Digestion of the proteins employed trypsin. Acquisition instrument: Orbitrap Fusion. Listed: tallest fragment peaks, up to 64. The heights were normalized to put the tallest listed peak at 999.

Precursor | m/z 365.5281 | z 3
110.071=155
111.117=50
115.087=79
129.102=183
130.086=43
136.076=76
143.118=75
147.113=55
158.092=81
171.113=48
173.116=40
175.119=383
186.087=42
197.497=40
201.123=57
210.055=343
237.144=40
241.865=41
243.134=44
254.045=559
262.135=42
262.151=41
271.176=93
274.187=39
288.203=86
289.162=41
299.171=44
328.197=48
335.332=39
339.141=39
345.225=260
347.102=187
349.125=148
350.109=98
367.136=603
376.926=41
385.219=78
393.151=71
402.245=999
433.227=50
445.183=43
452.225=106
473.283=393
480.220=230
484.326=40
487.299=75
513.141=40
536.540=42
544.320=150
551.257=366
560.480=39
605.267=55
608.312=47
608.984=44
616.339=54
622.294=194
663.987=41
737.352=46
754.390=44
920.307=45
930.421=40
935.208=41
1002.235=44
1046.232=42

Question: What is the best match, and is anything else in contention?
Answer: DNHIAAAGGIR, 0.99

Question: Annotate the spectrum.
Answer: 175.119 is y1, 288.203 is y2, 345.225 is y3, 173.116 is y3²⁺, 402.245 is y4, 473.283 is y5, 237.144 is y5²⁺, 544.320 is y6, 367.136 is b3, 480.220 is b4, 551.257 is b5, 622.294 is b6, 158.092 is y1-NH3, 271.176 is y2-NH3, 328.197 is y3-NH3, 385.219 is y4-NH3, 349.125 is b3-H2O, 350.109 is b3-NH3, 605.267 is b6-NH3, 339.141 is a3, 452.225 is a4, 143.118 is int(GI-CO), 171.113 is int(GI), 186.087 is int(AGG), 299.171 is int(AGGI), 110.071 is Imm-H